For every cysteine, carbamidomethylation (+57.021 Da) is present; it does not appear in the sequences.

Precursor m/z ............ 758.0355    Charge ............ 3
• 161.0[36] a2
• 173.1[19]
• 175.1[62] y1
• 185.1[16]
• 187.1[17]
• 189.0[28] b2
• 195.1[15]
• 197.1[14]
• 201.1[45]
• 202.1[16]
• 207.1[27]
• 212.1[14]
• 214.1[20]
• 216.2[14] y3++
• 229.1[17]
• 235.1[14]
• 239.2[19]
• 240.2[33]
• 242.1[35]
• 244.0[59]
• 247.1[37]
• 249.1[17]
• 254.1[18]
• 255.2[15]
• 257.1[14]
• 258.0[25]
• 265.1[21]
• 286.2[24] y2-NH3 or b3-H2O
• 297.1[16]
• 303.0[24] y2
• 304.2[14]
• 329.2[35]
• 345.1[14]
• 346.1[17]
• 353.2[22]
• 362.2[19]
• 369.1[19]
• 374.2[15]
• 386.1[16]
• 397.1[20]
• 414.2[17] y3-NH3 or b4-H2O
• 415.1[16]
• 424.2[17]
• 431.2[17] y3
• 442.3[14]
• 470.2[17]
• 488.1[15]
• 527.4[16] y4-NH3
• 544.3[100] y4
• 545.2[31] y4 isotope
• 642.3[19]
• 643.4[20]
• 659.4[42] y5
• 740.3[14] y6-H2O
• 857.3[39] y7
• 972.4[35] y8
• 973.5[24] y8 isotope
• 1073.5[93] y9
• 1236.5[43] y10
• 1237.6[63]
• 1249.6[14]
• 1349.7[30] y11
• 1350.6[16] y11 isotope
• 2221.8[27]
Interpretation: GMDQYAEQLYTDVVDLQKR, firm
Modified residues: none; Matched intensity: 42%; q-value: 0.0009; Taxon: Escherichia coli; Residues whose order the peaks leave open: G1-M2, D3-Q8

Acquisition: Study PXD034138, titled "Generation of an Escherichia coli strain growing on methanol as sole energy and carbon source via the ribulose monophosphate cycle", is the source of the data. Species sampled: Escherichia coli. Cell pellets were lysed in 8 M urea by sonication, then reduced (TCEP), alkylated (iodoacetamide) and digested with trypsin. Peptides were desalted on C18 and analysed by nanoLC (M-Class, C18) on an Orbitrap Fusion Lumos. The peptides come from proteins digested with trypsin. The instrument was Orbitrap Fusion Lumos. Fragment masses are of low resolution, good to about 0.5 m/z.